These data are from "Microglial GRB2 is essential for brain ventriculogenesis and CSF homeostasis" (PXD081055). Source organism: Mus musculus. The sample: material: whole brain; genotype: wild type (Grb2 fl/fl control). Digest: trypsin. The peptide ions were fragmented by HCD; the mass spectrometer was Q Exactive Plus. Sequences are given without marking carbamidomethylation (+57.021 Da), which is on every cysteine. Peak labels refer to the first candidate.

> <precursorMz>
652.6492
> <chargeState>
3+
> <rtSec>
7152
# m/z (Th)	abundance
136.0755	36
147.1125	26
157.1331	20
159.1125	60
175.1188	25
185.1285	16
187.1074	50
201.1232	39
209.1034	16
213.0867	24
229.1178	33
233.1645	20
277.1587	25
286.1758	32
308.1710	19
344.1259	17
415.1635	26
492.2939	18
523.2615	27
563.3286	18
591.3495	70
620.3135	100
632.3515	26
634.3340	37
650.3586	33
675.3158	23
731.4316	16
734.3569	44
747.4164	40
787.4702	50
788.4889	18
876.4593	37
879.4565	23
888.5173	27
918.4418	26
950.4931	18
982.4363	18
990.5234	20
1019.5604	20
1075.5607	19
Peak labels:
  175.12 y(1)
  523.26 y(5)
  620.31 y(6)
  734.36 y(7)
  982.44 y(9)
  187.11 b(2)
  918.44 y(9)-64
  159.11 a(2)
  344.13 PDM internal
  415.16 PDMA internal
  675.32 PDMAIF internal
  136.08 Imm-Y
Putative peptide: VSPDMAIFITM(+15.99)NPGYAGR - 90%
Mods: oxidation on M11; Chemical formula: C86H134N22O26S2; Theoretical neutral mass: 1954.9281 Da; Precursor mass error: -1.2 ppm; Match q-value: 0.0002; Source protein: Cytoplasmic dynein 1 heavy chain 1 (Dync1h1, Q9JHU4); Position in protein: 2006-2023; Organism: Mus musculus; Order not shown by the fragments: V1-S2, P3-I9, T10-M11, G14-G17